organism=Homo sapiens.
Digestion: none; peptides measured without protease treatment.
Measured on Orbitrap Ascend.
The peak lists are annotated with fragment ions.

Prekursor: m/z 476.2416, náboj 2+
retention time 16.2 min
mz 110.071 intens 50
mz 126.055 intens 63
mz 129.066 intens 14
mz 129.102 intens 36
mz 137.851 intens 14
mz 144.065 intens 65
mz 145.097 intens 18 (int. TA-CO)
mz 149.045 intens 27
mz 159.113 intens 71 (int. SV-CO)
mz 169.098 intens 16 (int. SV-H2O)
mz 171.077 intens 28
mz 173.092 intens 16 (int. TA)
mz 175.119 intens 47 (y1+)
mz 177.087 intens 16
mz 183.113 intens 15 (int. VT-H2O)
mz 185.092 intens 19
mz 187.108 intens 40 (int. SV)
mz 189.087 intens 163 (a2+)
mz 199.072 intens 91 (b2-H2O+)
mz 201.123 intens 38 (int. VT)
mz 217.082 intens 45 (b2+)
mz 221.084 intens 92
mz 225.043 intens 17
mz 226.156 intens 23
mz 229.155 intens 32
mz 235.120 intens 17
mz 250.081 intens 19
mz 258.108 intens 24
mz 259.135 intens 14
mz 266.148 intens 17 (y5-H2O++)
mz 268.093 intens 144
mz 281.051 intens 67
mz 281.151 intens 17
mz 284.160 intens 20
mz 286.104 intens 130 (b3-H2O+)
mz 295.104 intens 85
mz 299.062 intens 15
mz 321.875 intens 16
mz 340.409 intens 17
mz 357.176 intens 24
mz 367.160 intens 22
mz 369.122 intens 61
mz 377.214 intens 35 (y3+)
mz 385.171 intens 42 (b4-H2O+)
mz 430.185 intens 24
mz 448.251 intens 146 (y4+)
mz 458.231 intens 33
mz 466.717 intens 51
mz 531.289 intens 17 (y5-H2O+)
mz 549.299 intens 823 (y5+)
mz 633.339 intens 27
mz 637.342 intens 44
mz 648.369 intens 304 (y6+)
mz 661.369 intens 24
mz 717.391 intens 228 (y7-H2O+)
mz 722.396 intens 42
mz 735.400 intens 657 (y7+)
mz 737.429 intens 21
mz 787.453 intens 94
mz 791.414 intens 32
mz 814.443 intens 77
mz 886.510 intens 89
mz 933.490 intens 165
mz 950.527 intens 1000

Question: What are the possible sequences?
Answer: {"DTSVTATTR": "near certain"}

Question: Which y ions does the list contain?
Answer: y1, y3, y4, y5, y6 and y7.

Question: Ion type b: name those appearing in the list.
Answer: b2.

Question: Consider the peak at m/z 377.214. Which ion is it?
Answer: That's y3+ at m/z 377.214, in other words the last 3 residues (TTR), charge 1+.

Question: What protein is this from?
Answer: Histone-lysine N-methyltransferase 2A (KMT2A, Q03164), residues 2727 to 2735.